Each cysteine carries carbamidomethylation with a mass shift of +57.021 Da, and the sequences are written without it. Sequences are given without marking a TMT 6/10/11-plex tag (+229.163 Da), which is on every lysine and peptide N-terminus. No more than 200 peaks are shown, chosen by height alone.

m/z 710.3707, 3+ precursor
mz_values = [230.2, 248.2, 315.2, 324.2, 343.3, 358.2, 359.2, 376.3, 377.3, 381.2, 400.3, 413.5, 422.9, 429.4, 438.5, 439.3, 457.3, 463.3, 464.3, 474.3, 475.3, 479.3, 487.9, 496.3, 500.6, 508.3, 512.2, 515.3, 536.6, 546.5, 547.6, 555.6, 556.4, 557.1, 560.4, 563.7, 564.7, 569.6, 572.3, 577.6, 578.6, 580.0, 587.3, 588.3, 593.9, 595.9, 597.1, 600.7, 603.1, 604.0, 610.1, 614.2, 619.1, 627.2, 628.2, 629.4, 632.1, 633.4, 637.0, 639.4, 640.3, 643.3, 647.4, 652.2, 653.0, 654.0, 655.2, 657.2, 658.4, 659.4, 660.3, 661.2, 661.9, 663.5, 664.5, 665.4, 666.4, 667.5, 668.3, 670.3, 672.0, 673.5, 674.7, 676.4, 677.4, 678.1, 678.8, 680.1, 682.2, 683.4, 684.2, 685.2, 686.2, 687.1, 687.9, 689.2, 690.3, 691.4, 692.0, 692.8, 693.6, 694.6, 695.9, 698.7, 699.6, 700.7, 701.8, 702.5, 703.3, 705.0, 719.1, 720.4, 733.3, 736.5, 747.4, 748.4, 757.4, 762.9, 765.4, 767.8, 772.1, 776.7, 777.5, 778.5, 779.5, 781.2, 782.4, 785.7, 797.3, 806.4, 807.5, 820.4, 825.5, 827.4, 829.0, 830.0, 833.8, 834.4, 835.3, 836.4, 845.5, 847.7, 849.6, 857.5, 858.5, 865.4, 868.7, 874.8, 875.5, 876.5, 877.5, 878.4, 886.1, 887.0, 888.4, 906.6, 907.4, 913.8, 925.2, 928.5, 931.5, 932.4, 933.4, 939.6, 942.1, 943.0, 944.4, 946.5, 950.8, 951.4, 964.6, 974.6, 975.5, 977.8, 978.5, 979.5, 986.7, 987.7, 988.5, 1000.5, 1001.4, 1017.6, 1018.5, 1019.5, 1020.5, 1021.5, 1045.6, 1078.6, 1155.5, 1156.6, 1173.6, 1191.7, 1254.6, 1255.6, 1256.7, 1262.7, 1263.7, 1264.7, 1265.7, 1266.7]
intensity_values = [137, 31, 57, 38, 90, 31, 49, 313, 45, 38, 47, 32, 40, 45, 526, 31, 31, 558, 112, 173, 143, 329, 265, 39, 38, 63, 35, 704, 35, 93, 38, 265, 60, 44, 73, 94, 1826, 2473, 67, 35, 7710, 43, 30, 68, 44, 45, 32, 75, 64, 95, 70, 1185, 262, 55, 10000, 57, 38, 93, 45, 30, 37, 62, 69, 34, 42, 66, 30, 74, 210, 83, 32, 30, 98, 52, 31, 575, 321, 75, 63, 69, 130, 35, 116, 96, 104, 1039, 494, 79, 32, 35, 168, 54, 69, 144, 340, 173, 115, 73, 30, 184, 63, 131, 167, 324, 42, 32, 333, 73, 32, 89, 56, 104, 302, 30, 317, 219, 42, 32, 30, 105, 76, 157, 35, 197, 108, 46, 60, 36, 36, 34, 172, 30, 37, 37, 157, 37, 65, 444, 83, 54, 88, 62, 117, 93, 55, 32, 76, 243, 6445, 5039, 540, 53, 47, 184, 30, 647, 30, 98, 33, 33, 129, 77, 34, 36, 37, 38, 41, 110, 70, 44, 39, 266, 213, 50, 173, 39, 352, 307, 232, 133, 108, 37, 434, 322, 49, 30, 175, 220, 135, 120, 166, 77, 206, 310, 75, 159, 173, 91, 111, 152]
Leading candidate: EDCLPSSHVPISDSK (99%)
Molecular formula: C85[13C]8H151N21[15N]2O31S; Calculated monoisotopic mass: 2128.0876 Da; Error: +1.2 ppm; Protein match: Ras association domain-containing protein 4 (RASSF4, Q9H2L5); Protein positions: 3-17; Protein's organism: Homo sapiens; Neutral mass: 2128.090 Da
Annotated peaks:
* 376.3 = y1
* 377.3 = y1 iso1
* 438.5 = y6^2+
* 463.3 = y2
* 464.3 = y2 iso1
* 487.9 = y7^2+
* 569.6 = b8-H2O^2+
* 578.6 = b8^2+
* 628.2 = b9^2+
* 665.4 = y4
* 666.4 = y4 iso1
* 747.4 = b4
* 875.5 = y6
* 974.6 = y7
* 1018.5 = b7
* 1019.5 = b7 iso1
* 1254.6 = b9

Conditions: Sampled organism(s): Homo sapiens. The digesting enzyme was trypsin. Acquired on Orbitrap Fusion Lumos with CID. Fragment m/z values are accurate only to about 0.5.